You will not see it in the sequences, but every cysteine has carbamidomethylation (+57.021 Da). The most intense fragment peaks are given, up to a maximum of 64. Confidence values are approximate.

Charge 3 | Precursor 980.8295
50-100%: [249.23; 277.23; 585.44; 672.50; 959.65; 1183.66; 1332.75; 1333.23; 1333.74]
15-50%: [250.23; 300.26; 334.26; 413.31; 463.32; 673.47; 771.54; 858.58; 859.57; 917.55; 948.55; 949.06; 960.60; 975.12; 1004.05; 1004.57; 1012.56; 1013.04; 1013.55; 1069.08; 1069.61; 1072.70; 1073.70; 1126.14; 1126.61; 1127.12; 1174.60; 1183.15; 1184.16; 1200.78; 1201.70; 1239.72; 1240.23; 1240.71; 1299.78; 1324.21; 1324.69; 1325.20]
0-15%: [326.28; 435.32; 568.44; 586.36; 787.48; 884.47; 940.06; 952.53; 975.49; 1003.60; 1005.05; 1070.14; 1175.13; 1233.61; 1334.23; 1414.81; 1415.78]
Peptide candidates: {"YLGELNNIQENTHDVQLTSVSPNNIK": "99%"}
Calculated mass: 2939.4625 Da | Share of listed intensity explained: 58% | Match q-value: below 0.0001 | Protein match: Uncharacterized protein (Nmar_0067, A9A558) | Organism: Nitrosopumilus maritimus | Observed mass: 2939.467 Da | Residues whose order the peaks leave open: Y1-L2, N11-H13, P22-K26
Identified fragments: a2 249.23, b2 277.23, b3 334.26, a4 435.32, b4 463.32, y5-NH3 568.44, y5 585.44, y5 13C 586.36, y6 672.50, y6 13C 673.47, y7 771.54, b7-NH3 787.48, y8 858.58, y8 13C 859.57, b8 917.55, y17++ 948.55, y9 959.65, y9 13C 960.60, p-H2O+++ 975.12, y18-H2O++ 1003.60, y18++ 1012.56, y19++ 1069.08, y10 1072.70, y10 13C 1073.70, y20++ or b20-H2O++ 1126.14, b10 1174.60, y21++ 1183.15, y11 1200.78, y11 13C 1201.70, y22++ 1239.72, y12 1299.78, y24++ 1332.75, y13 1414.81, y13 13C 1415.78

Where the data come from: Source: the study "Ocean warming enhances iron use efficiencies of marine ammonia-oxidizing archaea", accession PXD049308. The specimen is from Nitrosopumilus maritimus SCM1. Conditions of this sample: strain: SCM1; material: whole cells; medium: trace metal clean medium with 1 mM ammonia. Digestion enzyme: trypsin. The spectra were recorded on Orbitrap Fusion. Fragment tolerance: 0.5 m/z.